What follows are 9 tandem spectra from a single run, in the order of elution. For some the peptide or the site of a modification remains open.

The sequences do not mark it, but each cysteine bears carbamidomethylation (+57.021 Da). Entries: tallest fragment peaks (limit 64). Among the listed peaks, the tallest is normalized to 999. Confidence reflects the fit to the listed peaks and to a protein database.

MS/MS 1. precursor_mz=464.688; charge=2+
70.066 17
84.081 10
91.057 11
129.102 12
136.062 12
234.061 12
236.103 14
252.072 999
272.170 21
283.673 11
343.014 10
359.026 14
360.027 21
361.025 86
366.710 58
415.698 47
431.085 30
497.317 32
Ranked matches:
  S[+79.9663]PS[+79.9663]PKPR: 90%
Interpreted peaks: 272.17 y2; 497.32 y4; 283.67 y5-H3PO4++; 415.70 precursor-H3PO4++; 70.07 P immonium; 84.08 K-NH3 immonium

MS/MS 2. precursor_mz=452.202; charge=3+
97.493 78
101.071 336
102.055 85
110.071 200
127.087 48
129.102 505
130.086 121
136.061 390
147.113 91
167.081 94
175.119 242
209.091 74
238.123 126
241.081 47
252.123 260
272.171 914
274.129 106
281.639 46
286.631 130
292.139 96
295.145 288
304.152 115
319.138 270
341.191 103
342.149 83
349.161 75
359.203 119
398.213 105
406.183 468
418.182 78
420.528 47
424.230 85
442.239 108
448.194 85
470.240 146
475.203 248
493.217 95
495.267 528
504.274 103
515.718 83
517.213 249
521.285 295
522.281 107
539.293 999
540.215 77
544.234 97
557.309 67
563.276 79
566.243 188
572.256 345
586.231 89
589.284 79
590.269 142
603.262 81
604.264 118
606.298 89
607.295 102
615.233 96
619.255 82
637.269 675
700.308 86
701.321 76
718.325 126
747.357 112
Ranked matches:
  GPHGGPSQPTS[+79.9663]PR: 85%
  GPHGGPSQPT[+79.9663]SPR: 10%
Positional isomers that this scan does not fully resolve.
Interpreted peaks under the best match: 175.12 y1; 272.17 y2; 540.22 y4; 637.27 y5; 319.14 y5++; 292.14 b3; 349.16 b4; 406.18 b5; 252.12 b6++; 590.27 b7; 718.33 b8; 341.19 y3-H3PO4; 442.24 y4-H3PO4; 539.29 y5-H3PO4; 619.26 y5-H2O; 274.13 b3-H2O; 572.26 b7-H2O; 286.63 b7-H2O++; 700.31 b8-H2O; 127.09 a2; 101.07 Q immonium; 110.07 H immonium

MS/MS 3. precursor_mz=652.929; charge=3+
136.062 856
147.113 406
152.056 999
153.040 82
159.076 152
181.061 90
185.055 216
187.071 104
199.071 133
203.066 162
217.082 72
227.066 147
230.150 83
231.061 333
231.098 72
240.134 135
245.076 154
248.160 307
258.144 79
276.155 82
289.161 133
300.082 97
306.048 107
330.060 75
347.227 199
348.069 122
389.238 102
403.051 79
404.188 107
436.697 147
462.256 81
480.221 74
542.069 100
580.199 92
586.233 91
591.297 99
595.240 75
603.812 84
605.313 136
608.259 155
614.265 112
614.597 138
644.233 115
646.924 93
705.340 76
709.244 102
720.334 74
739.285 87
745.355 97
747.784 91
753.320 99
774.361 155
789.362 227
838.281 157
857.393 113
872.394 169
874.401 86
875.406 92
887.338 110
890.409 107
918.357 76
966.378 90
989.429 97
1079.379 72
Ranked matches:
  EDTDHEEKTS[+79.9663]NEDVTK: 90%
  EDTDHEEKT[+79.9663]SNEDVTK: 5%
Positional isomers that this scan does not fully resolve.
Interpreted peaks under the best match: 147.11 y1; 248.16 y2; 347.23 y3; 462.26 y4; 591.30 y5; 705.34 y6; 245.08 b2; 230.15 y2-H2O; 774.36 y7-H3PO4; 875.41 y8-H3PO4; 227.07 b2-H2O; 580.20 b5-H2O; 709.24 b6-H2O; 838.28 b7-H2O; 966.38 b8-H2O; 217.08 a2; 646.92 precursor-H2O+++

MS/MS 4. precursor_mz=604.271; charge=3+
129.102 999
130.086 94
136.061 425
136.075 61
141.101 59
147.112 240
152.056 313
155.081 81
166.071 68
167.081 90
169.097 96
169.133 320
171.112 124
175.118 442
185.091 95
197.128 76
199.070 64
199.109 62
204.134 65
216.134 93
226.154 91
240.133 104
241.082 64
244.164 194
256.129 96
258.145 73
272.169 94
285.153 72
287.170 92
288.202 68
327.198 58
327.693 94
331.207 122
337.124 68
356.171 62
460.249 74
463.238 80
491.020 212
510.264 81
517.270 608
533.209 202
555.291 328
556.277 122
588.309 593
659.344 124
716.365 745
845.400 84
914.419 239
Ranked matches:
  SKAPGS[+79.9663]PSSSEGAAGEGVR: 60%
  SKAPGSPSSS[+79.9663]EGAAGEGVR: 20%
  SKAPGSPS[+79.9663]SSEGAAGEGVR: 10%
  SKAPGSPSS[+79.9663]SEGAAGEGVR: 10%
Positional isomers that this scan does not fully resolve.
Interpreted peaks under the best match: 175.12 y1; 331.21 y3; 460.25 y4; 517.27 y5; 588.31 y6; 659.34 y7; 716.37 y8; 845.40 y9; 216.13 b2; 287.17 b3; 199.11 b2-NH3; 510.26 b6-H3PO4

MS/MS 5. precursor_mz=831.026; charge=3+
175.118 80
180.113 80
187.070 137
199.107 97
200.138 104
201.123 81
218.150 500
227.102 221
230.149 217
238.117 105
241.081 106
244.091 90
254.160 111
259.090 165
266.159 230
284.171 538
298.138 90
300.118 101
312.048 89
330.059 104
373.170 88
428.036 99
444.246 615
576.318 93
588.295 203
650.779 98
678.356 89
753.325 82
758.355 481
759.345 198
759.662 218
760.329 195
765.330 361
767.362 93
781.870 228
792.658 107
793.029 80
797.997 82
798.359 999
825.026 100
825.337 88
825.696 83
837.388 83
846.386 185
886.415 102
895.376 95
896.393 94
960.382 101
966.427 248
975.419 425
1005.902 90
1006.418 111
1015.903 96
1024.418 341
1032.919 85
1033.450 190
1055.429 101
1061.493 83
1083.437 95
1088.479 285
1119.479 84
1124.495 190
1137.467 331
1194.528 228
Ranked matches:
  RPPTPEAQS[+79.9663]EEERSDEEPEAK: 45%
  RPPTPEAQSEEERS[+79.9663]DEEPEAK: 35%
  RPPT[+79.9663]PEAQSEEERSDEEPEAK: 10%
Positional isomers that this scan does not fully resolve.
Interpreted peaks under the best match: 218.15 y2; 444.25 y4; 254.16 b2; 678.36 b6; 895.38 b15++; 1024.42 b17++; 1137.47 b19++; 200.14 y2-H2O; 201.12 y2-NH3; 650.78 y11-H2O++; 266.16 b5-H2O++; 846.39 b15-H3PO4++; 975.42 b17-H3PO4++; 1015.90 b17-NH3++; 1088.48 b19-H3PO4++; 798.36 precursor-H3PO4+++; 825.03 precursor-H2O+++; 199.11 internal PT; 227.10 internal PE; 298.14 internal PEA

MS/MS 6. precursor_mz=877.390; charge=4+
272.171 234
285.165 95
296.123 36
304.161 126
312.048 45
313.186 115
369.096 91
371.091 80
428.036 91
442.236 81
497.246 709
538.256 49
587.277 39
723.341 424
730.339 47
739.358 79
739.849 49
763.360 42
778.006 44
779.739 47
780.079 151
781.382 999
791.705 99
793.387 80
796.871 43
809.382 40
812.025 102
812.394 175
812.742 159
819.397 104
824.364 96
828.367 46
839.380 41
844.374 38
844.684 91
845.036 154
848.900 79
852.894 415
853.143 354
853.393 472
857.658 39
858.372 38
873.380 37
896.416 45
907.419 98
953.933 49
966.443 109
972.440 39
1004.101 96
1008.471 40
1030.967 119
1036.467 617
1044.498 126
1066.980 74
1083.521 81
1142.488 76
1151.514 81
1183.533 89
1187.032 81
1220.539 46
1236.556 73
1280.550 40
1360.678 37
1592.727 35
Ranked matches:
  AGRPDPEPSEPSKEGQESSDRQPPS[+79.9663]PPGPEER: 90%
Interpreted peaks: 304.16 y2; 587.28 y5; 781.38 y7; 1142.49 y10; 858.37 y15++; 824.36 y22+++; 1004.10 y27+++; 285.17 b3; 497.25 b5; 723.34 b7; 907.42 b9; 1036.47 b10; 896.42 b17++; 809.38 y15-H3PO4++; 966.44 y18-H3PO4++; 1030.97 y19-H3PO4++; 730.34 b14-H2O++; 1008.47 a10; 852.89 precursor-H3PO4++++; 313.19 internal PSK; 853.14 precursor-H3PO4++++ 13C; 853.39 precursor-H3PO4++++ 13C2

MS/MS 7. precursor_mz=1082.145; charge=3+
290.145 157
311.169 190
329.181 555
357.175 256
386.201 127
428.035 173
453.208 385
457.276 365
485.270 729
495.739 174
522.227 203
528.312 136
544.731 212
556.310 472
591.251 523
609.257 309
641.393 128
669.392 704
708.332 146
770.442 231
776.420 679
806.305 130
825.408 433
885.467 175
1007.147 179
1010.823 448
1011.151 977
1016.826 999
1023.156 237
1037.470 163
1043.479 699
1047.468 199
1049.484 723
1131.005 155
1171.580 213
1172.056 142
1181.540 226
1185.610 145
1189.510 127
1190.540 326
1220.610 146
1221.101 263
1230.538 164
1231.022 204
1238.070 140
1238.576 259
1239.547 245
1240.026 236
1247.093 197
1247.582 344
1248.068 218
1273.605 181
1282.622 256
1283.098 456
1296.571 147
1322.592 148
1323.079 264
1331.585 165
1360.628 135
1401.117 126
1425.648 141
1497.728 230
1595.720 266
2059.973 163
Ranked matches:
  KAEGVALTNATGAVESTSQAGDRGS[+79.9663]VSS[+79.9663]YDR: 75%
Interpreted peaks: 290.15 y2; 453.21 y3; 806.31 y6; 329.18 b3; 386.20 b4; 485.27 b5; 556.31 b6; 669.39 b7; 770.44 b8; 522.23 y4-H3PO4; 609.26 y5-H3PO4; 708.33 y6-H3PO4; 544.73 y9-H3PO4++; 1331.59 y26-H3PO4++; 311.17 b3-H2O; 1220.61 b26-H3PO4++; 457.28 a5; 528.31 a6; 641.39 a7; 1049.48 precursor-H3PO4+++; 357.18 internal AEGV; 1221.10 b26-H3PO4++ 13C

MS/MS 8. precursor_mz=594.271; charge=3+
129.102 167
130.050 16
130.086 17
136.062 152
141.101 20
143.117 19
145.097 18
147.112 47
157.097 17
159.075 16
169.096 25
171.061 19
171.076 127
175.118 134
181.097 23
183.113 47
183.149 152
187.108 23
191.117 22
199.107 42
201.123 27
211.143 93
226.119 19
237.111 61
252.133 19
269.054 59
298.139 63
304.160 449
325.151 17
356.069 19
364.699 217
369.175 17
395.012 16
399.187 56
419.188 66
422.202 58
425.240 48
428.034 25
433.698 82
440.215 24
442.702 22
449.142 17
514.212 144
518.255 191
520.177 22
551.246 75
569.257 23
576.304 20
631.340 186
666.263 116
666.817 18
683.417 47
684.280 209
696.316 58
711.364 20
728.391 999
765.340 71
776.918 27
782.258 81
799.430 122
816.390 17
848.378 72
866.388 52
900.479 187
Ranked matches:
  ST[+79.9663]PTAEDVTAPLVDER: 70%
  S[+79.9663]TPTAEDVTAPLVDER: 30%
Positional isomers that this scan does not fully resolve.
Interpreted peaks under the best match: 175.12 y1; 304.16 y2; 419.19 y3; 518.26 y4; 631.34 y5; 728.39 y6; 364.70 y6++; 799.43 y7; 900.48 y8; 269.05 b2; 782.26 b7; 711.36 y6-NH3; 171.08 b2-H3PO4; 369.18 b4-H3PO4; 449.14 b4-H2O; 440.22 b5-H3PO4; 520.18 b5-H2O; 569.26 b6-H3PO4; 684.28 b7-H3PO4; 141.10 internal AP-CO; 169.10 internal AP; 181.10 internal PT-H2O; 183.11 internal VT-H2O; 183.15 internal PL-CO; 199.11 internal PT; 201.12 internal VT; 211.14 internal PL; 399.19 internal PTAE; 425.24 internal PLVD; 514.21 internal PTAED

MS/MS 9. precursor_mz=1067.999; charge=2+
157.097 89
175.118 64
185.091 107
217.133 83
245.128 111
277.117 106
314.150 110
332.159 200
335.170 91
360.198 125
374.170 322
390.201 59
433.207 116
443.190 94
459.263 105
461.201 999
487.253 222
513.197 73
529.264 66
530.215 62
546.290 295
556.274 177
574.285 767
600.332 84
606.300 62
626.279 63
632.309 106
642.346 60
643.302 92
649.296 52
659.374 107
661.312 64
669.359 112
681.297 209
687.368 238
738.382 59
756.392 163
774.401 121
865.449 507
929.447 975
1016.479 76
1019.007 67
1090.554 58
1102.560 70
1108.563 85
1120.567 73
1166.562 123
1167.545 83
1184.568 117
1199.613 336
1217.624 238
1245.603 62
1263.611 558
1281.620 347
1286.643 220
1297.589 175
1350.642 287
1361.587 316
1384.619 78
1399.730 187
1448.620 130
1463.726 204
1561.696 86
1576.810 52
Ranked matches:
  SPFEIISPPAS[+79.9663]PPEM[+15.9949]VGQR: 99%
Interpreted peaks: 175.12 y1; 360.20 y3; 459.26 y4; 606.30 y5; 929.45 y8; 1361.59 y12; 681.30 y12++; 1448.62 y13; 1561.70 y14; 185.09 b2; 332.16 b3; 461.20 b4; 574.29 b5; 687.37 b6; 774.40 b7; 865.45 y8-CH4SO; 1166.56 y11-H3PO4; 1263.61 y12-H3PO4; 1297.59 y12-CH4SO; 632.31 y12-H3PO4++; 649.30 y12-CH4SO++; 1350.64 y13-H3PO4; 1384.62 y13-CH4SO; 1463.73 y14-H3PO4; 1576.81 y15-H3PO4; 314.15 b3-H2O; 443.19 b4-H2O; 556.27 b5-H2O; 669.36 b6-H2O; 756.39 b7-H2O; 1108.56 b11-H3PO4; 157.10 a2; 433.21 a4; 546.29 a5; 659.37 a6; 1019.01 precursor-H3PO4++; 217.13 internal PF-CO; 245.13 internal PF; 277.12 internal FE; 374.17 internal PFE; 390.20 internal FEI; 487.25 internal PFEI; 600.33 internal PFEII

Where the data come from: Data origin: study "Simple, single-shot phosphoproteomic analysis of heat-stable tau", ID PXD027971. Species in the dataset: Macaca mulatta and Rattus norvegicus. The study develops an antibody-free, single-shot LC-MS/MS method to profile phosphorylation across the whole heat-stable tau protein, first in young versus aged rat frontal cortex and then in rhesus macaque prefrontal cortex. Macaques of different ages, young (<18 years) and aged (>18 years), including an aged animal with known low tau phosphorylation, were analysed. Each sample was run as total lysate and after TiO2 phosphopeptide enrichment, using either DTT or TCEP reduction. Sample details: material: dorsolateral prefrontal cortex; time: 15.5 years of age; age group: young; extract: heat-stable fraction, TiO2 phosphopeptide enrichment. Proteins were cut into peptides with trypsin. The instrument was Q Exactive.